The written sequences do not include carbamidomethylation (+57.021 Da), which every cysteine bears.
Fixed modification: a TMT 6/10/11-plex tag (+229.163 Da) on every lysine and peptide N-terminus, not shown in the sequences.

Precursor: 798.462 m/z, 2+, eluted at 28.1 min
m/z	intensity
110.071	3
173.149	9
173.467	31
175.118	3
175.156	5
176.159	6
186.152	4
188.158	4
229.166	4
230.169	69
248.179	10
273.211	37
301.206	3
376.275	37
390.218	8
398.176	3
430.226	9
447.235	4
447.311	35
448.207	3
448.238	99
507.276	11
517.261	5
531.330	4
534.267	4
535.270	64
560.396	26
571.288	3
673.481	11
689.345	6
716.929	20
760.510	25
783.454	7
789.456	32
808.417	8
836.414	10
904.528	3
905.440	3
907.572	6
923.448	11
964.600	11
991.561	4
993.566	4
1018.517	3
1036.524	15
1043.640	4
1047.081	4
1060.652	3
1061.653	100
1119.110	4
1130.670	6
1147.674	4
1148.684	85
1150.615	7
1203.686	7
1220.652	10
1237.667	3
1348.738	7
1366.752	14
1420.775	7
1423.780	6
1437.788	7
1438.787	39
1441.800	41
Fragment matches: y(1) +K (376.275); y(2) +A (447.311); y(3) +L (560.396); y(4) +L (673.481); y(5) +S (760.510); y(6) +F (907.572); y(7) +G (964.600); y(8) +P (1061.653); y(8)^2 (531.330); y(9) +S (1148.684); b(1) +W[Dioxidation] (448.238); b(2) +S (535.270); b(4) +PG (689.345); b(5) +F (836.414); b(6) +S (923.448); b(7) +L (1036.524); b(9) +LA (1220.652); y(8)-H2O (1043.640); y(9)-H2O (1130.670); b(2)-H2O (517.261); b(6)-H2O (905.440); b(7)-H2O (1018.517); a(2) (507.276); a(5) (808.417); prec-H2O^2 (789.456); whole tag (230.169)
First choice: W[Dioxidation]SPGFSLLAK
Estimated confidence: 90%
Molecular formula: C70[13C]8H120N14[15N]2O19; Monoisotopic mass: 1594.9125 Da; Bond coverage: 9 of 9; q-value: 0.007; Source protein: Cytochrome b-c1 complex subunit 2, mitochondrial (CTHT_0007240, G0RYM7); Organism: Chaetomium thermophilum; Neutral mass: 1594.909 Da; Residues whose order the peaks leave open: none

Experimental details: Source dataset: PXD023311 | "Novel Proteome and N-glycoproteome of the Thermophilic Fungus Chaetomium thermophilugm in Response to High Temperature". Sample organism: Thermochaetoides thermophila. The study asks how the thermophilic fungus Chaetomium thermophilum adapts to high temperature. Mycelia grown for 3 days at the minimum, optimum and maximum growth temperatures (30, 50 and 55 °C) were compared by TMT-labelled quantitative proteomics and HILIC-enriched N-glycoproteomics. Recorded for this sample: strain: CGMCC 3.17990; material: mycelium; medium: CCM medium; time: 3 days growth; temperature: 30, 50 and 55 °C mixed in one TMT set; fraction: 12. The peptides result from digestion with trypsin. Instrument and fragmentation method: Q Exactive Plus, HCD.